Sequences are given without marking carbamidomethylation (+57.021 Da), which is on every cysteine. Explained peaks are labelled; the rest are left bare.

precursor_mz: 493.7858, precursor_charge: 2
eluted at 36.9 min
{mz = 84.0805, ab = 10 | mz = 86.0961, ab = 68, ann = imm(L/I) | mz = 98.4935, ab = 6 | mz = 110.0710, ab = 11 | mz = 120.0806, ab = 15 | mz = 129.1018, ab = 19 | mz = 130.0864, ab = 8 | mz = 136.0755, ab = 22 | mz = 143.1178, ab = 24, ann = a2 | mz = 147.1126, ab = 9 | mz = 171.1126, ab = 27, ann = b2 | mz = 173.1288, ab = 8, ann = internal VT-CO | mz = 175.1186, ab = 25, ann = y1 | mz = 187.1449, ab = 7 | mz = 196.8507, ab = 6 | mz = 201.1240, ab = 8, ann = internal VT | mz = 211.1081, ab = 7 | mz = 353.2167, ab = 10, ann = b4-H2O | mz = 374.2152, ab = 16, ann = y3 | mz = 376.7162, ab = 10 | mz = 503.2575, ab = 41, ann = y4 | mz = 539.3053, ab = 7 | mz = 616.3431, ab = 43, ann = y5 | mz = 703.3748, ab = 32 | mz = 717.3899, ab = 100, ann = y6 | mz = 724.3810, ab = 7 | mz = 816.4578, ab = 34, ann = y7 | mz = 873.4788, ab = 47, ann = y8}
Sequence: LGVTIEAQR (99%)
Elemental formula: C42H75N13O14
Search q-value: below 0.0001
Source protein: RNA recognition motif 2 protein (TGME49_313910, S8EXT8)
Order not fixed by the main ion series: A7-Q8

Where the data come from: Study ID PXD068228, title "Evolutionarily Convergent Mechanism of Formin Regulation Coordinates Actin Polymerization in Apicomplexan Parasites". Sample organism: Toxoplasma gondii ME49. Digestion was done with trypsin. The experiment used Orbitrap Eclipse as its mass spectrometer.